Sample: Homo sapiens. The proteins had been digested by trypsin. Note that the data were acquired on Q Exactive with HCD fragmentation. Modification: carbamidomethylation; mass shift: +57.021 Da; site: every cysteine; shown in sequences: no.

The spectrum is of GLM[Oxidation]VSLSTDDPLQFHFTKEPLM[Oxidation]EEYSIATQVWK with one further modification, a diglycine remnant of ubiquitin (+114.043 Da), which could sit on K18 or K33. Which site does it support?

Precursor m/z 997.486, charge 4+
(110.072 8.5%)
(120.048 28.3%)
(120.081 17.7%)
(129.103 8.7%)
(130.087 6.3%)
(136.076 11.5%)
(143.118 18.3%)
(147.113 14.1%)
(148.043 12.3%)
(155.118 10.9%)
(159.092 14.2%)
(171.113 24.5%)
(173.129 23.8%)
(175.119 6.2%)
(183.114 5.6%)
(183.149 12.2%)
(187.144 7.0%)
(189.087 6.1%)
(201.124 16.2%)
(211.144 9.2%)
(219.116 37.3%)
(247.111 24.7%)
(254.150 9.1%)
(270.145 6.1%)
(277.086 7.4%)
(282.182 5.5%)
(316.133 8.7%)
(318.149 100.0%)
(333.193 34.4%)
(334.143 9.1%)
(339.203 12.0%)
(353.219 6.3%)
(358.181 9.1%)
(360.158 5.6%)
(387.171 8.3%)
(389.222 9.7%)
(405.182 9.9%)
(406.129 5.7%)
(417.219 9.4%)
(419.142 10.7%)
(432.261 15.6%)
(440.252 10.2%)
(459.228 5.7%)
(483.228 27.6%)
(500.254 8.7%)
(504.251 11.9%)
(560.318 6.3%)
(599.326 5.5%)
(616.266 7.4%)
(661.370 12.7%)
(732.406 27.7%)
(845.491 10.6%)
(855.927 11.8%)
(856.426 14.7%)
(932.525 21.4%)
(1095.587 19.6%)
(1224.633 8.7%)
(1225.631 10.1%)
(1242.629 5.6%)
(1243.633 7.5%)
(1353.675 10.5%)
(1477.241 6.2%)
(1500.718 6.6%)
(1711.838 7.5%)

The modification is assigned to K18: GLM[Oxidation]VSLSTDDPLQFHFTK[GG]EPLM[Oxidation]EEYSIATQVWK. Ion evidence (y(2) at 333.193, y(6) at 732.406 and y(8) at 932.525) fits K18, not K33.

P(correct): 0.99
Matched peaks:
147.11,y(1)
333.19,y(2)
432.26,y(3)
560.32,y(4)
661.37,y(5)
732.41,y(6)
845.49,y(7)
932.53,y(8)
1095.59,y(9)
1224.63,y(10)
1353.68,y(11)
1500.72,y(12)
855.93,y(14)(2+)
171.11,b(2)
318.15,b(3)
417.22,b(4)
504.25,b(5)
129.10,y(1)-18
130.09,y(1)-17
254.15,b(3)-64
353.22,b(4)-64
440.25,b(5)-64
599.33,b(6)-18
143.12,a(2)
389.22,a(4)
173.13,int SL-28
183.11,int SL-18
183.15,int PL-28
189.09,int ST
201.12,int SL
211.14,int PL
219.12,int M[Oxidation]V-28
247.11,int M[Oxidation]V
277.09,int M[Oxidation]E
316.13,int M[Oxidation]VS-18
334.14,int M[Oxidation]VS
339.20,int PLQ
358.18,int PLM[Oxidation]
406.13,int M[Oxidation]EE
419.14,int STDD
616.27,int PLM[Oxidation]EE
110.07,imm(H)
120.08,imm(F)
136.08,imm(Y)
159.09,imm(W)
856.43,y(14)(2+) 13C
1225.63,y(10) 13C